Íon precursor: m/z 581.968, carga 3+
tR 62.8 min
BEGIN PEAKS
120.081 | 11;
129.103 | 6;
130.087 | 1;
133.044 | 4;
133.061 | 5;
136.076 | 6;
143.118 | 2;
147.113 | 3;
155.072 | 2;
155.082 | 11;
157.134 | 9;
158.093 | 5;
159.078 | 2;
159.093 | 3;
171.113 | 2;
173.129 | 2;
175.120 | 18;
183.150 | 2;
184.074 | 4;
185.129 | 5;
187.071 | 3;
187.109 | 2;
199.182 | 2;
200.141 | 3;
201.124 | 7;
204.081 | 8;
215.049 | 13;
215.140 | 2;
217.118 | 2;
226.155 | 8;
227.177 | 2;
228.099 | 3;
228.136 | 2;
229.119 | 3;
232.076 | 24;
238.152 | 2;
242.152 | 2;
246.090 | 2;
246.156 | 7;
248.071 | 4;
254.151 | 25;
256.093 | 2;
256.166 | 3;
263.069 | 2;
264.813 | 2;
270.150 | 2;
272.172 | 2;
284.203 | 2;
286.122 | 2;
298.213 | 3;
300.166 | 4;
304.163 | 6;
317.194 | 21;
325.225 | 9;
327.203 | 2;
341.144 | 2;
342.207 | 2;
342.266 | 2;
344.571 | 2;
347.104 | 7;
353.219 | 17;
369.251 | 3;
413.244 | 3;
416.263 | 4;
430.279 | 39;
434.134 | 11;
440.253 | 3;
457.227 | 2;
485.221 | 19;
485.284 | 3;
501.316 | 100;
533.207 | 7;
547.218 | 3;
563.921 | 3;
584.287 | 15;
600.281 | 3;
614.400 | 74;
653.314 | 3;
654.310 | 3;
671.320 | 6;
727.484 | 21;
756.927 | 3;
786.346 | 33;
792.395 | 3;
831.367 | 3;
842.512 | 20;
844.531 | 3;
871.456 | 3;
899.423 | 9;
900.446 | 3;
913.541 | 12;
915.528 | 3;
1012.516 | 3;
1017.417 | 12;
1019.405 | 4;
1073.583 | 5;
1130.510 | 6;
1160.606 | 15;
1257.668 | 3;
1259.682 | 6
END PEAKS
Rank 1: AC[Carbamidomethyl]PGVVSC[Carbamidomethyl]ADILALAAR
Confidence: 0.95
Modifications: carbamidomethylation on C2 and carbamidomethylation on C8
Molecular formula: C73H126N22O23S2
Intensity explained: 72%
Cleavages seen: 13 of 16
Order not shown by the fragments: A1-C2, P3-V5
Identified fragments: imm(C(cam)) (133.044), PG internal (155.082), LA-CO internal (157.134), y1-NH3 (158.093), AD-CO internal (159.078), y1 (175.120), LA internal (185.129), AD internal (187.071), VS internal (187.109), IL-CO internal (199.182), DI-CO internal (201.124), a2 (204.081), IL internal (227.177), DI internal (229.119), b2 (232.076), y2 (246.156), SC[Carbamidomethyl] internal (248.071), PGV internal (254.151), GVV internal (256.166), ILA internal (298.213), y3-NH3 (300.166), y3 (317.194), ALAA internal (327.203), C[Carbamidomethyl]AD internal (347.104), PGVV internal (353.219), LALA internal (369.251), ADIL internal (413.244), y4 (430.279), SC[Carbamidomethyl]AD internal (434.134), PGVVS internal (440.253), a5 (457.227), b5 (485.221), y5 (501.316), b6 (584.287), PGVVSC[Carbamidomethyl] internal (600.281), y6 (614.400), b7-H2O (653.314), b7 (671.320), y7 (727.484), y8 (842.512), y9 (913.541), b10 (1017.417), y10 (1073.583), b11 (1130.510), y11 (1160.606), y12 (1259.682)

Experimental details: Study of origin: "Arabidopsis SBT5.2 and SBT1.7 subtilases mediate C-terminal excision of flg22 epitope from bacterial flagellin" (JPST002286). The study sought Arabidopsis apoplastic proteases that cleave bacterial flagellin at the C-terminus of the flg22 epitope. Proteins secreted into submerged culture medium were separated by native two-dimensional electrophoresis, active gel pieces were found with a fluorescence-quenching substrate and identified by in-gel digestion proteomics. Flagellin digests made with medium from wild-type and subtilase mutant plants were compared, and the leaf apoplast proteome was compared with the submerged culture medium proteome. The sample: organism: Arabidopsis thaliana; strain: Columbia; material: submerged culture medium; genotype: wild type; medium: B5 liquid medium with 1% sucrose; extract: Lys-C/trypsin digest. Digestion: trypsin. MS2 spectra: HCD, acquired on Q Exactive.